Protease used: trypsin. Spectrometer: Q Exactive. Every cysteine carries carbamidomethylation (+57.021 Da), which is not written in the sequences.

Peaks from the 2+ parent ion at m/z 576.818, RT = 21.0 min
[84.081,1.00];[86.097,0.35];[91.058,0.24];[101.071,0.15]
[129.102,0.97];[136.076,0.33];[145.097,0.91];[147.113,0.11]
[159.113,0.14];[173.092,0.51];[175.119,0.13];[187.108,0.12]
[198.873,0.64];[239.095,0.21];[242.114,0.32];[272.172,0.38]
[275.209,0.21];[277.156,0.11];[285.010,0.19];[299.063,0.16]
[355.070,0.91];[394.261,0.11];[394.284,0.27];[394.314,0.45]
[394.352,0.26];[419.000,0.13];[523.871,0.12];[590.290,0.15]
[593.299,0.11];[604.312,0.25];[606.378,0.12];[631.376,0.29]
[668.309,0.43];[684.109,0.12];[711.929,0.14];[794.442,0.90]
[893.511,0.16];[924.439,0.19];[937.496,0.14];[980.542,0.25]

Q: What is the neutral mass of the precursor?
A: From (m/z − 1.00728) × 2 we get 1151.621 Da.

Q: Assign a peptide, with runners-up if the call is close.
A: TASVYIQDKK - confident, 99%

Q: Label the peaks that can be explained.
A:
84.08 Imm-K-NH3
129.10 y1-H2O
145.10 a2
794.44 y6
173.09 b2
86.10 Imm-L/I
136.08 Imm-Y
242.11 b3-H2O
631.38 y5
980.54 y8
275.21 y2
893.51 y7
101.07 Imm-Q
147.11 y1

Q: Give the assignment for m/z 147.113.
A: For m/z 147.113, the assignment is y1: the last residue (K), charge 1+.

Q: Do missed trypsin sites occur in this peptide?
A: 1 altogether: after K9.